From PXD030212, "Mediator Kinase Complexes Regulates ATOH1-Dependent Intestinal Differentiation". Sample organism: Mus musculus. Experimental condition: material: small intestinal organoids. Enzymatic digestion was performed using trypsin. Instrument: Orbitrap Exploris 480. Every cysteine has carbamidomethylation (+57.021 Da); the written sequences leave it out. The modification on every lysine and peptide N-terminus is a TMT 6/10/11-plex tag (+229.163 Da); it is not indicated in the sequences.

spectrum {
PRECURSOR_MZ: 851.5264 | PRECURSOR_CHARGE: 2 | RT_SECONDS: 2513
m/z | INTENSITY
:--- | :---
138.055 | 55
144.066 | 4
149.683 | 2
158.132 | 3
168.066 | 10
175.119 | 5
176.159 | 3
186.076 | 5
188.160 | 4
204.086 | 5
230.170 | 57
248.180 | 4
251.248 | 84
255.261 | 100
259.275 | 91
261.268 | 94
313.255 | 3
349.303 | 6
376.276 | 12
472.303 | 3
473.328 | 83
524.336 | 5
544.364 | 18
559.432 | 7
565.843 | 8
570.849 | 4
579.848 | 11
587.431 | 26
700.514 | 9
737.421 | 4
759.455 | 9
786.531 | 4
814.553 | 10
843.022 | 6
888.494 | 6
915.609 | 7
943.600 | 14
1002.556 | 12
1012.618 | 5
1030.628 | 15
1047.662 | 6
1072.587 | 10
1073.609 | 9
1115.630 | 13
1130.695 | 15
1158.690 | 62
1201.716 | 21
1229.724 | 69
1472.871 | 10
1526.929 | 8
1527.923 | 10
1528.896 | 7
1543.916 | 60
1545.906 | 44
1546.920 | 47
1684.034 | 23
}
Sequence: KLNESQAPK - confident
Modified residues: only the fixed ones; Molecular formula: C67[13C]12H135N16[15N]3O21; Share of listed intensity explained: 38%; Observed mass: 1701.038 Da
Peak identities: cleaved tag 230.170, y1 376.276, b4++ 472.303, y2 473.328, y3 544.364, a1 559.432, b6-H2O++ 570.849, b6++ 579.848, b1 587.431, b2 700.514, y5 759.455, b3 814.553, precursor-NH3++ 843.022, y6 888.494, a4 915.609, b4 943.600, b5-H2O 1012.618, b5 1030.628, y8 1115.630, a6 1130.695, b6 1158.690, b7 1229.724